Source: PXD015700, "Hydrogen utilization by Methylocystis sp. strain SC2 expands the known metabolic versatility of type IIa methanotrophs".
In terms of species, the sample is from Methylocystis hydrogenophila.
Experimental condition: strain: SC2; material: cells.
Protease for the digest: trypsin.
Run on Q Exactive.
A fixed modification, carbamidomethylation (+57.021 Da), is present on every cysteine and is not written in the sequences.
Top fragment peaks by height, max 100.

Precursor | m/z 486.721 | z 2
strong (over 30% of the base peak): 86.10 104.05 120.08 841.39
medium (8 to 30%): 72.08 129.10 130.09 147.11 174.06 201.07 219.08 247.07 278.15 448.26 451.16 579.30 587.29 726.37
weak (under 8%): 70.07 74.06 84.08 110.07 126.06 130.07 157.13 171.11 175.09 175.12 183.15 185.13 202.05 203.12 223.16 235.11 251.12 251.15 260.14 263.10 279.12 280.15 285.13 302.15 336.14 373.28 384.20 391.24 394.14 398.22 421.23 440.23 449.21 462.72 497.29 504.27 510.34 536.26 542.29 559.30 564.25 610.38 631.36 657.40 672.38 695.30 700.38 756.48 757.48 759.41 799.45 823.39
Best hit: MDFMGLMK [near certain]
Formula: C42H69N9O11S3
Intensity explained: 72%
Precursor neutral mass: 971.427 Da
Fragment annotation:
- 104.05: immonium M
- 86.10: immonium L/I
- 841.39: y7
- 120.08: immonium F
- 726.37: y6
- 247.07: b2
- 448.26: y4
- 219.08: a2
- 278.15: y2
- 147.11: y1
- 579.30: y5
- 129.10: y1-H2O
- 130.09: y1-NH3
- 451.16: int DFMG
- 84.08: immonium K-NH3
- 336.14: int FMG
- 302.15: int MGL
- 394.14: b3
- 391.24: y3
- 251.12: int FM-CO
- 260.14: y2-H2O
- 263.10: int DF
- 279.12: int FM
- 171.11: int GL
- 823.39: y7-H2O
- 235.11: int DF-CO
- 695.30: b6